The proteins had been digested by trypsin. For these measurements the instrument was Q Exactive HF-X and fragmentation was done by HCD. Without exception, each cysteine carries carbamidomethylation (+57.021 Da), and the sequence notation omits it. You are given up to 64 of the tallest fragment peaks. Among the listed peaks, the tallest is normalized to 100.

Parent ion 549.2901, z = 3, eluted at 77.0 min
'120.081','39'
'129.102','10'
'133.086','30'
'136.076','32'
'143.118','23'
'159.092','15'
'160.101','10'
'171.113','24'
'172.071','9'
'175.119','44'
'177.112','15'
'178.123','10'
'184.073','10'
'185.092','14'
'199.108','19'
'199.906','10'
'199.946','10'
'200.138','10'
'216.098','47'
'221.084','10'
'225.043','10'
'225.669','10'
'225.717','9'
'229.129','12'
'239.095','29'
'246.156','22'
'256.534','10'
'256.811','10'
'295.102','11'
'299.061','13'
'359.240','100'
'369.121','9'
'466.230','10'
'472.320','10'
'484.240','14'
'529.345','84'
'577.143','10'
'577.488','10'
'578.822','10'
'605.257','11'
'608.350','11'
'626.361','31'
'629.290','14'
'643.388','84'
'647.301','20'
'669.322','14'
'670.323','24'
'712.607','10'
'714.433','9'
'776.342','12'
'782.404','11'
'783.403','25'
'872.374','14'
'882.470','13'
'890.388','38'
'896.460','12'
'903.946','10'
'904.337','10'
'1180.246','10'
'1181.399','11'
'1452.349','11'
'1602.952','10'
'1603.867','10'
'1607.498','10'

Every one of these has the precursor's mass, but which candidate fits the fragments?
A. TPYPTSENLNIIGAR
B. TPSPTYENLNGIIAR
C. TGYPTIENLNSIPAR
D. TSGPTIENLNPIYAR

Answer: B

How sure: firm
Ions assigned:
* 359.240 = y3
* 529.345 = y5
* 643.388 = y6
* 175.119 = y1
* 890.388 = b8
* 136.076 = imm. Y
* 626.361 = y6-NH3
* 171.113 = a2
* 246.156 = y2
* 647.301 = b6
* 199.108 = b2
* 484.240 = b5
* 629.290 = b6-H2O
* 872.374 = b8-H2O
* 185.092 = internal PS
* 229.129 = y2-NH3
* 776.342 = b7
* 605.257 = internal PTYEN
* 472.320 = y4
* 466.230 = b5-H2O
* 172.071 = internal NG